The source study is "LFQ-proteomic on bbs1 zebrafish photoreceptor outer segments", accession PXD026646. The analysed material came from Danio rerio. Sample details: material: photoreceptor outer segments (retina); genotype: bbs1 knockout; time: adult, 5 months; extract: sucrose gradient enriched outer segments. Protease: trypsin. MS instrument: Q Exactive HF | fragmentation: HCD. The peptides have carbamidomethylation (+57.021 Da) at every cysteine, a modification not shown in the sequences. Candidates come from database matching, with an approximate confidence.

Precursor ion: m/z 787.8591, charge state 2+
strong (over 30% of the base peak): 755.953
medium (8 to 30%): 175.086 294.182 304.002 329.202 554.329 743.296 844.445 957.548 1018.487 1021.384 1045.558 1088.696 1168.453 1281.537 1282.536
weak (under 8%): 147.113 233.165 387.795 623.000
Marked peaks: 147.11 (y1 +K); 294.18 (y2 +F); 554.33 (y4 +FL); 743.30 (b6); 1021.38 (b8 +YD); 1168.45 (b9 +F); 1281.54 (b10 +L); 1282.54 (b10 isotope)
Ranked matches:
1. [Acetyl]-ANRDDEYDFLFK - very likely
Calculated mass: 1573.7049 Da; Cleavages seen: 5 of 11; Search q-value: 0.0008; Protein: small monomeric GTPase (rab11bb, Q6DGU2); Species: Danio rerio; Neutral mass: 1573.704 Da